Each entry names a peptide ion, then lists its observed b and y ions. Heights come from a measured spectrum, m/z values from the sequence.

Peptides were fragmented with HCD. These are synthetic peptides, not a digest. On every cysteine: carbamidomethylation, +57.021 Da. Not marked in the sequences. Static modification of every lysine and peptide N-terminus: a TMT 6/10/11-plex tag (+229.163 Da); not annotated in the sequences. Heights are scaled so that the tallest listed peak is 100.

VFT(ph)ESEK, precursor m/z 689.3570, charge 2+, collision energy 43
329.239 100 b1
376.276 63 y1
476.307 24 b2
505.318 15 y2
592.350 30 y3
721.393 14 y4

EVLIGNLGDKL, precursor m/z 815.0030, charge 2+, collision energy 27
359.213 31 b1
458.281 38 b2
489.360 100 y2
571.365 46 b3
661.408 15 y4
684.449 54 b4
741.471 8 b5
749.456 46 b10(2+)
774.492 8 y5
855.514 8 b6
888.535 8 y6
945.557 54 y7
968.598 15 b7
1058.641 23 y8
1140.646 54 b9
1171.725 23 y9
1270.793 15 y10

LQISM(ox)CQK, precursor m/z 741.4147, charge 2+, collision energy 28
343.254 100 b1
376.276 33 y1
471.313 100 b2
584.397 67 b3
664.365 33 y3
898.432 33 y5

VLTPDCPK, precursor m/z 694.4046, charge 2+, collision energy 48
329.239 100 b1
376.276 27 y1
442.323 42 b2
473.328 45 y2
543.370 12 b3
633.359 14 y3
748.386 2 y4
755.450 4 b5
845.439 7 y5

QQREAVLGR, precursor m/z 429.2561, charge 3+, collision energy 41
175.119 100 y1
232.140 44 y2
345.224 65 y3
358.229 56 b1
386.219 29 b4(2+)
421.738 44 b5(2+)
444.293 48 y4
471.272 25 b6(2+)
486.287 19 b2
515.330 66 y5
644.373 44 y6

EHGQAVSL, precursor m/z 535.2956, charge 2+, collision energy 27
132.102 1 y1
219.134 13 y2
318.202 2 y3
341.180 21 b4(2+)
376.698 100 b5(2+)
426.232 50 b6(2+)
469.748 26 b7(2+)
496.272 3 b2
517.298 2 y5
553.293 2 b3
681.352 5 b4
752.389 9 b5
851.457 8 b6

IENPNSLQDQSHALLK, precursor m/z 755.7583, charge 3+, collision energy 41
343.254 41 b1
376.276 100 y1
405.774 5 y5(2+)
472.297 48 b2
489.360 58 y2
586.340 96 b3
602.444 53 y3
673.481 52 y4
683.393 7 b4
797.435 22 b5
810.540 11 y5
840.468 2 y13(2+)
884.468 25 b6
897.572 8 y6
997.552 9 b7
1025.630 2 y7
1125.610 4 b8
1140.657 2 y8
1240.637 7 b9
1268.716 2 y9
1368.696 2 b10
1455.728 2 b11

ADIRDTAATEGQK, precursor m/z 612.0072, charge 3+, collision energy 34
301.207 3 b1
343.213 5 b4(2+)
376.276 14 y1
396.227 1 y5(2+)
400.727 21 b5(2+)
416.234 100 b2
451.251 4 b6(2+)
486.769 4 b7(2+)
504.334 4 y2
522.288 6 b8(2+)
529.318 2 b3
561.356 23 y3
572.812 5 b9(2+)
637.333 13 b10(2+)
653.352 1 y10(2+)
665.844 3 b11(2+)
690.398 7 y4
709.894 82 y11(2+)
729.873 3 b12(2+)
767.407 2 y12(2+)
791.446 5 y5
862.483 3 y6
933.520 2 y7
1034.568 3 y8
1149.595 1 y9

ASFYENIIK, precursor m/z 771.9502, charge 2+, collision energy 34
301.207 46 b1
376.276 100 y1
388.239 38 b2
489.360 54 y2
535.308 36 b3
602.444 19 y3
698.371 29 b4
716.487 35 y4
827.414 39 b5
845.529 23 y5
941.457 48 b6
1008.593 24 y6
1054.541 42 b7
1155.661 13 y7
1167.625 27 b8
1242.693 23 y8

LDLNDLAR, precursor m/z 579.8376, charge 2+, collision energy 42
175.119 90 y1
246.156 12 y2
343.254 18 b1
359.240 79 y3
458.281 71 b2
474.267 5 y4
571.365 23 b3
588.310 4 y5
685.408 25 b4
701.394 46 y6
800.435 100 b5
816.421 14 y7
913.519 7 b6

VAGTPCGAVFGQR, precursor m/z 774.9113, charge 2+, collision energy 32
175.119 41 y1
303.178 2 y2
329.239 100 b1
360.199 9 y3
400.276 52 b2
457.297 32 b3
496.243 7 y9(2+)
507.267 13 y4
558.345 84 b4
606.336 6 y5
677.373 3 y6
734.394 11 y7
815.428 7 b6
872.450 8 b7
894.425 6 y8
943.487 32 b8
991.478 92 y9
1042.555 29 b9
1092.526 11 y10
1149.547 42 y11
1189.624 13 b10
1220.584 90 y12
1246.645 5 b11
1374.704 12 b12